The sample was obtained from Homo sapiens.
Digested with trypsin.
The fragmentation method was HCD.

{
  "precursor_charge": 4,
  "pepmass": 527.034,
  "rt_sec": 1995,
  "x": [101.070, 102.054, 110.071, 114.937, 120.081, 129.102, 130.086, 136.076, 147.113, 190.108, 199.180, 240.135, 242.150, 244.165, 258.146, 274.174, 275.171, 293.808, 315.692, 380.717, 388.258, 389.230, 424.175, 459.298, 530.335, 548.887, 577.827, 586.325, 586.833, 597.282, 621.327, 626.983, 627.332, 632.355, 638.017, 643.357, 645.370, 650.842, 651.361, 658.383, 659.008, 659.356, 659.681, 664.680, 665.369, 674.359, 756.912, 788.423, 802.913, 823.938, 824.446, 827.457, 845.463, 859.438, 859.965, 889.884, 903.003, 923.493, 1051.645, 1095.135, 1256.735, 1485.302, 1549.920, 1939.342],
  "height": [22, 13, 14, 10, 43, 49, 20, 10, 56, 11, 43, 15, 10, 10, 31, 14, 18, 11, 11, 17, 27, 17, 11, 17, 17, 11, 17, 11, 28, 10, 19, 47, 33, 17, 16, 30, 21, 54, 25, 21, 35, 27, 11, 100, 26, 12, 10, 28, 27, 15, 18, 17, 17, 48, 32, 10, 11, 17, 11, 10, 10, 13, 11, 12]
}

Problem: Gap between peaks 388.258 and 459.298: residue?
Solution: Subtraction gives 71.040, which matches the residue mass of alanine (A) (71.037).

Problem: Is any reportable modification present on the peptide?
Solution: Yes, the following: oxidation on M4.

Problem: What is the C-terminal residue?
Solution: Lysine [K].

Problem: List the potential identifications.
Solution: LLRM[+15.9949]QFEQREIDAALQK
Certainty: 0.99
Lower-ranked matches: none close

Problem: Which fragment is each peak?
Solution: 147.11 [y1]; 275.17 [y2]; 388.26 [y3]; 459.30 [y4]; 530.34 [y5]; 586.33 [y10²⁺]; 650.84 [y11²⁺]; 788.42 [y13²⁺]; 626.98 [y15³⁺]; 664.68 [y16³⁺]; 658.38 [b5]; 859.44 [b14²⁺]; 129.10 [y1-H2O]; 130.09 [y1-NH3]; 258.15 [y2-NH3]; 199.18 [a2]; 242.15 [internal-LQ]; 101.07 [Imm-Q]; 102.05 [Imm-E]; 120.08 [Imm-F]

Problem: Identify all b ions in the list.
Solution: b5 and b14.

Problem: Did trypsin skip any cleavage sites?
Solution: 2 left uncut: after R3 and R9.

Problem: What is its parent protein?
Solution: Nexilin (NEXN, Q0ZGT2), residues 537 to 553.

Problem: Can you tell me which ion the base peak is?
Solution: For m/z 664.680, the assignment is y16³⁺: the last 16 residues (LRMQFEQREIDAALQK), charge 3+.